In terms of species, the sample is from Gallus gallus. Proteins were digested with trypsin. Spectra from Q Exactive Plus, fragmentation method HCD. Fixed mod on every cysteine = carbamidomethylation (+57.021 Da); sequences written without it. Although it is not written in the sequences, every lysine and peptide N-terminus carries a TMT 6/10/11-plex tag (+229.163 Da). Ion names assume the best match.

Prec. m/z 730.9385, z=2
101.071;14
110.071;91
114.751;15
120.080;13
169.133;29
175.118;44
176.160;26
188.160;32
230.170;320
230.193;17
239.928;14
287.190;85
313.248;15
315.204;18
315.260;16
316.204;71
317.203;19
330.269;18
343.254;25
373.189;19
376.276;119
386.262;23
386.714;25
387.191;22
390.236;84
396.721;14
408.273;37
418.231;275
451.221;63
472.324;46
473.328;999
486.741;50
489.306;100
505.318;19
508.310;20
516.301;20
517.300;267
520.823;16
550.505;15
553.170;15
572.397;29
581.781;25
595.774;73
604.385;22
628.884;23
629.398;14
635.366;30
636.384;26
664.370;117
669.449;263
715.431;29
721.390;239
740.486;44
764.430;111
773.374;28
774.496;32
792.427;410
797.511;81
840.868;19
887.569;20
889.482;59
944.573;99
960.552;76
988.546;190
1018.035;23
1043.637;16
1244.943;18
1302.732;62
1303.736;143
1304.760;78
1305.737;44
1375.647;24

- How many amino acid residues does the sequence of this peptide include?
  Number of residues: 10.

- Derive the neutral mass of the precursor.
  1459.862 Da [(m/z − 1.00728) × 2].

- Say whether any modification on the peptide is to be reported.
  No, none to report.

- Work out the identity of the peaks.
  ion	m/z
y1 +K	376.276
y2 +P	473.328
y3 +V	572.397
y4 +P	669.449
y5 +A	740.486
y6 +G	797.511
y7 +F	944.573
y8 +V	1043.637
b1 +G	287.190
b2 +M	418.231
b3 +V	517.300
b4 +F	664.370
b5 +G	721.390
b6 +A	792.427
b7 +P	889.482
b8 +V	988.546
a2	390.236
a3	489.306
a6	764.430
a8	960.552
internal-FGAP	373.189
Imm-F	120.080
intact tag	230.170

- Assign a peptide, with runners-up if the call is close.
  GMVFGAPVPK [99%]